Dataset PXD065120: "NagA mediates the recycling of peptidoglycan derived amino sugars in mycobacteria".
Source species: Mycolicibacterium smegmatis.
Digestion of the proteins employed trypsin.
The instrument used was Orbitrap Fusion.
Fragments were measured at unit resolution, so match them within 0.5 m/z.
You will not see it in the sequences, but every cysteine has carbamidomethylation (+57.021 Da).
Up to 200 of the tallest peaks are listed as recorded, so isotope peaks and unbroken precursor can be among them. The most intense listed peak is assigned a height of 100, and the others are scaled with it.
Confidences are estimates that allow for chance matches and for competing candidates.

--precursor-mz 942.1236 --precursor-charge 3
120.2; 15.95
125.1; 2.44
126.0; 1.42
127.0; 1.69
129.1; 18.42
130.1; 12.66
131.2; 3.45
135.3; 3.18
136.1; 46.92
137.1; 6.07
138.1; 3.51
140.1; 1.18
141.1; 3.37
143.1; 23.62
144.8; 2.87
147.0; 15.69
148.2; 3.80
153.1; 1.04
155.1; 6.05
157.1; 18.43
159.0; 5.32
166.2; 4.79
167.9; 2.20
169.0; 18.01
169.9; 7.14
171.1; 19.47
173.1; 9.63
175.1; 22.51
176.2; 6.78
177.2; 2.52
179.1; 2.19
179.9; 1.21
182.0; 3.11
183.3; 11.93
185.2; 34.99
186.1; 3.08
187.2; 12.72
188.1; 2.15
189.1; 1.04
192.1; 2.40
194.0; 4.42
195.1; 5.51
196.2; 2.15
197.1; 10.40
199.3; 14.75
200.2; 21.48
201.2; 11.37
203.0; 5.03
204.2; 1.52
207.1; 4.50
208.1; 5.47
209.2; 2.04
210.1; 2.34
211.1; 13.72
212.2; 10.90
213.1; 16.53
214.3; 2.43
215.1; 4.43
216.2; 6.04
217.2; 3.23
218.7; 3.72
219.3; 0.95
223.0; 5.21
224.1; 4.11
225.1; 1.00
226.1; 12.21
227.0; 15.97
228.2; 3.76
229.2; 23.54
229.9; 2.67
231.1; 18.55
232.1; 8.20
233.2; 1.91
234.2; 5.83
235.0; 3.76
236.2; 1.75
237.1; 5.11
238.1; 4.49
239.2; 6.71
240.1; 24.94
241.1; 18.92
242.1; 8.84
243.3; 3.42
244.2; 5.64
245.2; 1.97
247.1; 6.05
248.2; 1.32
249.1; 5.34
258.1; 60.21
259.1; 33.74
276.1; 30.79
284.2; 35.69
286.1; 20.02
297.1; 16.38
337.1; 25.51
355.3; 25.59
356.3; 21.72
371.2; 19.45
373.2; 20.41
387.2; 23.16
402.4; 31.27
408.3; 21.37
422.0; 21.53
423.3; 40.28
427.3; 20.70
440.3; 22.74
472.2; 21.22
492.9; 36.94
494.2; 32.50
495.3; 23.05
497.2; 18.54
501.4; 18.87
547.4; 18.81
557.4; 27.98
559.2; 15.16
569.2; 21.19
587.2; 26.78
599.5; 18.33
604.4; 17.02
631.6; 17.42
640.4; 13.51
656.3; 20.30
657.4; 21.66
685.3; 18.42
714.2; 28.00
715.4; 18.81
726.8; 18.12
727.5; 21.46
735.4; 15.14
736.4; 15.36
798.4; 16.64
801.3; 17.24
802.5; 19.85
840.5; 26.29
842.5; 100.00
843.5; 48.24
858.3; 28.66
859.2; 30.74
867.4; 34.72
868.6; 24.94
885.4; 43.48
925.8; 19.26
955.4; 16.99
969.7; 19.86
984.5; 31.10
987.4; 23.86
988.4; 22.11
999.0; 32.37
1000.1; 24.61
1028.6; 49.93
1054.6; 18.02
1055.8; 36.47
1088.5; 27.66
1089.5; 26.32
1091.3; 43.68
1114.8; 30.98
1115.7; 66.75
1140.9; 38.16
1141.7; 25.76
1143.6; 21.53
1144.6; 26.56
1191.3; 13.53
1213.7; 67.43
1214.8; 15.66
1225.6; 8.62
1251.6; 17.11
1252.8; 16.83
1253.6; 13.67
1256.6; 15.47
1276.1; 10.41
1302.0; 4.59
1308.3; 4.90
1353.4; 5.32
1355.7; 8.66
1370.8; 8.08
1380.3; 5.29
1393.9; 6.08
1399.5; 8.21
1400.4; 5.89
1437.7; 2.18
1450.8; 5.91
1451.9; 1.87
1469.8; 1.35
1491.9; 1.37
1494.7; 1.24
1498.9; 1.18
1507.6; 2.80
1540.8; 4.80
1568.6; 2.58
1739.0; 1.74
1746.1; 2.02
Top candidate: LGSDVALALDVAATEFYTEGSGYAFEK (confidence 0.99)
Modifications: none
Chemical formula: C128H190N28O44
Calculated monoisotopic mass: 2823.3491 Da
Mass error: -0.0 ppm
Backbone bonds with an ion: 20 of 26
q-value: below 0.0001
Protein: Enolase (eno, A0R3B8)
Location: 232-258
Organism: Mycolicibacterium smegmatis
Precursor neutral mass: 2823.349 Da
Order not shown by the fragments: L1-G2, A6-L7, A12-F16
Interpreted peaks: 258.1 is b3+ | 136.1 is immonium Y | 423.3 is y3+ | 1055.8 is b21++ | 494.2 is y4+ | 276.1 is y2+ | 858.3 is y8+ | 714.2 is y6+ or b15++ | 1088.5 is y10+ | 840.5 is b9+ | 240.1 is b3-H2O+ | 987.4 is y9+ | 143.1 is a2+ | 657.4 is y5+ | 727.5 is b8+ | 472.2 is b5+ | 373.2 is b4+ | 656.3 is b7+ | 171.1 is b2+ | 129.1 is y1-H2O+ | 1054.6 is b11+ | 801.3 is y7+ | 1251.6 is y11+ | 955.4 is b10+ | 1252.8 is y11+ isotope | 120.2 is immonium F | 147.0 is y1+